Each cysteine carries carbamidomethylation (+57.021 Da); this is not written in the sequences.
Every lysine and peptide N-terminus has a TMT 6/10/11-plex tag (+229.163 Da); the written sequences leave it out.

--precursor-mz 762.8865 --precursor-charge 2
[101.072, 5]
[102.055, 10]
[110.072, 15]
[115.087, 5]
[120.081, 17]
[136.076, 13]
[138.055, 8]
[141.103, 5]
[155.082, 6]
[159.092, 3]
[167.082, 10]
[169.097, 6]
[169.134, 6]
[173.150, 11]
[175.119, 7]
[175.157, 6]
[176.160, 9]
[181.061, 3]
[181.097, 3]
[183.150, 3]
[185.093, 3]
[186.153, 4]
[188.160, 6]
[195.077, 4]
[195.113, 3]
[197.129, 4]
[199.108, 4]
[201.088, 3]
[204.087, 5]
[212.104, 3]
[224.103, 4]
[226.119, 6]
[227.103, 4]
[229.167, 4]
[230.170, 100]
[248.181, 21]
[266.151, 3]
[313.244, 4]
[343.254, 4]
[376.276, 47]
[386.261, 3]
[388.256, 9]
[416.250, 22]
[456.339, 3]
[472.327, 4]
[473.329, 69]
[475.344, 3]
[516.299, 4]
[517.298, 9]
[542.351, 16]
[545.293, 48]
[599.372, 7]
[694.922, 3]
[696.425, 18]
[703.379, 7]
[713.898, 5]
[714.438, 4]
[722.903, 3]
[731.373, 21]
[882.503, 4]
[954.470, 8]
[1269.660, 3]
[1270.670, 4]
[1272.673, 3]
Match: WEWPGS(ph)PK
Confidence: 0.99
Share of listed intensity explained: 61%
Bond coverage: 5 of 7
Protein: FHF complex subunit HOOK interacting protein 2A (FHIP2A, Q5W0V3)
Taxon: Homo sapiens
Precursor neutral mass: 1523.758 Da
Assignments:
102.055 → imm(E)
155.082 → internal PG
159.092 → imm(W)
230.170 → intact tag
376.276 → y1
388.256 → a1
416.250 → b1
473.329 → y2
517.298 → a2
542.351 → y3-H3PO4
545.293 → b2
599.372 → y4-H3PO4
696.425 → y5-H3PO4
703.379 → a3
713.898 → parent-H3PO4++
731.373 → b3
882.503 → y6-H3PO4
954.470 → b6-H3PO4

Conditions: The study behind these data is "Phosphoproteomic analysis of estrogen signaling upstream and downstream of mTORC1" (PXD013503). The sample under study is from Homo sapiens. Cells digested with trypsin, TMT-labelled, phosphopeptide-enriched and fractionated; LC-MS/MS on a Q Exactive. Sample details: strain: MCF-7; material: cells; mixed conditions: estrogen; estrogen plus rapamycin. Instrument | Q Exactive.